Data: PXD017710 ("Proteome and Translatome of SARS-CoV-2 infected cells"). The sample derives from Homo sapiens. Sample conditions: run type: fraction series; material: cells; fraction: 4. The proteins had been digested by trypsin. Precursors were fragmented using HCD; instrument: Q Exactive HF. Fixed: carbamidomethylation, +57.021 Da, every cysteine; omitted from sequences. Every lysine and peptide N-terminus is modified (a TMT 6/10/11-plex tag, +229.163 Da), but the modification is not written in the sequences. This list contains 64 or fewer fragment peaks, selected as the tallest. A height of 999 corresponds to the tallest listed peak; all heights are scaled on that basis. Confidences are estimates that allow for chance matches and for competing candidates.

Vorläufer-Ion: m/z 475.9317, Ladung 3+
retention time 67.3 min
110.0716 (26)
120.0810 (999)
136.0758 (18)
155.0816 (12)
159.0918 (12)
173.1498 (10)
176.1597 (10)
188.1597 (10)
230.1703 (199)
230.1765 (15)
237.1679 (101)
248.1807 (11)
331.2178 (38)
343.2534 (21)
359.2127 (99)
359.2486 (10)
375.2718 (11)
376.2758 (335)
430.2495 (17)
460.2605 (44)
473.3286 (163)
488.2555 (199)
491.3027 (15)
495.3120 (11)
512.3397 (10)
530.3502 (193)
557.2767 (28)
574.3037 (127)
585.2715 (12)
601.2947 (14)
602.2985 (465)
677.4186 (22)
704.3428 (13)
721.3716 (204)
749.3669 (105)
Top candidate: EENFFGPK (0.99)
Mods: only the fixed ones
Molecular formula: C61[13C]8H102N12[15N]2O18
Calculated monoisotopic mass: 1424.7706 Da
Intensity explained: 93%
Backbone bonds with an ion: 7 of 7
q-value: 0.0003
Measured neutral mass: 1424.773 Da
Stretches of unproven order: none
Assigned peaks: 376.2758 y1; 473.3286 y2; 237.1679 y2^2; 530.3502 y3; 677.4186 y4; 359.2127 b1; 488.2555 b2; 602.2985 b3; 749.3669 b4; 359.2486 y1-NH3; 512.3397 y3-H2O; 585.2715 b3-NH3; 331.2178 a1; 460.2605 a2; 574.3037 a3; 721.3716 a4; 155.0816 internal GP; 120.0810 imm F; 230.1703 cleaved tag